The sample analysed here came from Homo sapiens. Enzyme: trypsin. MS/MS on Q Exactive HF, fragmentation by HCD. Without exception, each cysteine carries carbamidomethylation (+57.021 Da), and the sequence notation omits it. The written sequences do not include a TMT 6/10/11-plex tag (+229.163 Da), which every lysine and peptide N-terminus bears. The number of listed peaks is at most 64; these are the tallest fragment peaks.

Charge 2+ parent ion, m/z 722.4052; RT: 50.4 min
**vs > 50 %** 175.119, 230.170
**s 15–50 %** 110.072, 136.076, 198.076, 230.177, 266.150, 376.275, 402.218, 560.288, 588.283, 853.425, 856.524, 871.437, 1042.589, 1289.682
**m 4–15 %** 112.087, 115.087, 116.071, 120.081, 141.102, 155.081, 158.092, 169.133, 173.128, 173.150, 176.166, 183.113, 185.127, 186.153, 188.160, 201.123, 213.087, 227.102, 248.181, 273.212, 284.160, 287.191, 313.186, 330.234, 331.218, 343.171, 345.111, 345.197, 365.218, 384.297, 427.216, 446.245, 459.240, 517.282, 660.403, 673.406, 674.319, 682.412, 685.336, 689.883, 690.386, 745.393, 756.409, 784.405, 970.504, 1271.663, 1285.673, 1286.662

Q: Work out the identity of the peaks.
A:
m/z 175.119: y1+
m/z 660.403: y6+
m/z 856.524: y8+
m/z 1042.589: y10+
m/z 287.191: b1+
m/z 402.218: b2+
m/z 459.240: b3+
m/z 588.283: b4+
m/z 685.336: b5+
m/z 784.405: b6+
m/z 871.437: b7+
m/z 970.504: b8+
m/z 158.092: y1-NH3+
m/z 853.425: b7-H2O+
m/z 560.288: a4+
m/z 756.409: a6+
m/z 266.150: int(PVS-H2O)
m/z 284.160: int(PVS)
m/z 112.087: imm R-NH3
m/z 230.170: intact tag

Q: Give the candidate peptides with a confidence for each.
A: GDGEPVSVVTVR, very high, 99%

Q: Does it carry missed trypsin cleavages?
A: None present.